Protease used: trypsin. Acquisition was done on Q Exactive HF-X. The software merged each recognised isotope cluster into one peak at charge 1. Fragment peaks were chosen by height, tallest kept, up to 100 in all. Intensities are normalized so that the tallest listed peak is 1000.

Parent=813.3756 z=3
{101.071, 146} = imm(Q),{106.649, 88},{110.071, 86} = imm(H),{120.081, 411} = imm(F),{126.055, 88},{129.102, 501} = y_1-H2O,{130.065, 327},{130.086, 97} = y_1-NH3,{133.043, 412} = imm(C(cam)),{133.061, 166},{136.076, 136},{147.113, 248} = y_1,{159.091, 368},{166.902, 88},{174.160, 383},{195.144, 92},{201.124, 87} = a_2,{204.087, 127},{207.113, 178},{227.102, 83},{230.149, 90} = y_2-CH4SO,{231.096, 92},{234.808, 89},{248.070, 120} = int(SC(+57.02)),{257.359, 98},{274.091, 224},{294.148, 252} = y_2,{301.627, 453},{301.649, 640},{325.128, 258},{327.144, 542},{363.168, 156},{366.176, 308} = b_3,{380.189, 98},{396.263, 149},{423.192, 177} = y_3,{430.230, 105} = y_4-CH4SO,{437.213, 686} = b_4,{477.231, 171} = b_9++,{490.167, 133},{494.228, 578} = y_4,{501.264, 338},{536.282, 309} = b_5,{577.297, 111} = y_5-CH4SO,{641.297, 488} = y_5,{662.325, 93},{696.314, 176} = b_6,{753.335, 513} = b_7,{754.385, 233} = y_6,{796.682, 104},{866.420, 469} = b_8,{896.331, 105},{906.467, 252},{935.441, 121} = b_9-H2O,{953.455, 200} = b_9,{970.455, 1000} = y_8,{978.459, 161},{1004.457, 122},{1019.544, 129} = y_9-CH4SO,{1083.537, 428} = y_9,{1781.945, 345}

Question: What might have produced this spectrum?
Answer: DLHAVC(+57.02)GISC(+57.02)NQLSELFAEM(+15.99)K
How sure: 99%
Could also be: none close

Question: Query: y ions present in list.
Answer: y1, y2, y3, y4, y5, y6, y8 and y9.

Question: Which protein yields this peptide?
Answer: Thrombospondin-1 (XELAEV_18040146mg, A0A974C964), residues 270 to 290 (not unique: other genes encoding it, 1).

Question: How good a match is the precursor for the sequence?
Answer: m/z calculated: 813.3765. Resulting error: -1.1 ppm.